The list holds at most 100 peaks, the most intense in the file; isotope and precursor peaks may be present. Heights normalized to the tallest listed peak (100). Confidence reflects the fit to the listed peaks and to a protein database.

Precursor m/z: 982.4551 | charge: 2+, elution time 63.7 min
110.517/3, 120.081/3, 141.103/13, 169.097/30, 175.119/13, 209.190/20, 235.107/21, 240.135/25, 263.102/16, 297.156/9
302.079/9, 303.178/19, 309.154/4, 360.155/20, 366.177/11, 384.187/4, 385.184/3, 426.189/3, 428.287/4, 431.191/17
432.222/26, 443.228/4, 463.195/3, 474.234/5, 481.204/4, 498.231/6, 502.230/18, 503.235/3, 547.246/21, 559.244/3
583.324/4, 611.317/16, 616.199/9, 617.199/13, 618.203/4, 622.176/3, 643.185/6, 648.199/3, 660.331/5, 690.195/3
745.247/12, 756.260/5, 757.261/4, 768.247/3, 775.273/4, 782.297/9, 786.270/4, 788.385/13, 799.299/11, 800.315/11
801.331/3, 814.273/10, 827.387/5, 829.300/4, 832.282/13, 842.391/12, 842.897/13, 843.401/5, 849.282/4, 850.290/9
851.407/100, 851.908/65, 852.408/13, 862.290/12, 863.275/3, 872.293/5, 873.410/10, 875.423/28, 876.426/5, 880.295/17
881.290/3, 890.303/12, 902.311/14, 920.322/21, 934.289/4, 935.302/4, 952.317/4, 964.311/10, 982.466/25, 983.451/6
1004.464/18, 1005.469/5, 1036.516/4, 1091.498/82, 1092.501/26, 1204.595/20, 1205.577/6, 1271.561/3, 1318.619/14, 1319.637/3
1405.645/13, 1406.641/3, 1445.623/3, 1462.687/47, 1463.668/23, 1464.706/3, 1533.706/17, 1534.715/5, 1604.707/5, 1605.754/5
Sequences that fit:
1. DFPAAGSNISESQLDEQR (confidence 99%)
Chemical formula: C81H126N24O33
Calculated mass: 1962.8919 Da
Precursor mass error: +1.9 ppm
Explained intensity: 64%
Bond coverage: 16 of 17
Protein's organism: Arabidopsis thaliana
Order not fixed by the main ion series: D1-F2
Annotated peaks:
m/z 175.12: y1 +R
m/z 303.18: y2 +Q
m/z 432.22: y3 +E
m/z 547.25: y4 +D
m/z 660.33: y5 +L
m/z 788.39: y6 +Q
m/z 875.42: y7 +S
m/z 1004.46: y8 +E
m/z 1091.50: y9 +S
m/z 1204.60: y10 +I
m/z 1318.62: y11 +N
m/z 1405.65: y12 +S
m/z 1462.69: y13 +G
m/z 1533.71: y14 +A
m/z 851.41: y16++ +PA
m/z 263.10: b2 +DF
m/z 360.16: b3 +P
m/z 431.19: b4 +A
m/z 502.23: b5 +A
m/z 559.24: b6 +G
m/z 873.41: b9 +SNI
m/z 842.39: y16-H2O++
m/z 235.11: a2
m/z 474.23: a5
m/z 141.10: int. PA-CO
m/z 169.10: int. PA
m/z 240.14: int. PAA
m/z 297.16: int. PAAG
m/z 384.19: int. PAAGS
m/z 498.23: int. PAAGSN
m/z 120.08: immonium F
m/z 503.24: b5 isotope
m/z 842.90: y16-H2O++ isotope
m/z 843.40: y16-H2O++ 2nd isotope
m/z 851.91: y16++ isotope
m/z 852.41: y16++ 2nd isotope
m/z 876.43: y7 isotope
m/z 1005.47: y8 isotope
m/z 1092.50: y9 isotope
m/z 1406.64: y12 isotope
m/z 1534.72: y14 isotope

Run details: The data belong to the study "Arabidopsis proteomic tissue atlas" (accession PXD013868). The sample analysed here came from Arabidopsis thaliana. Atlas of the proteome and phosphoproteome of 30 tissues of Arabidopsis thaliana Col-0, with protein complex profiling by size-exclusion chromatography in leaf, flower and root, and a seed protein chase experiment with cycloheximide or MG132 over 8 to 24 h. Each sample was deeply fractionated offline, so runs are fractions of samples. Conditions of this sample: strain: Columbia-0; genotype: wild type. Digestion was done with trypsin. How were the spectra acquired? On Q Exactive HF, using HCD.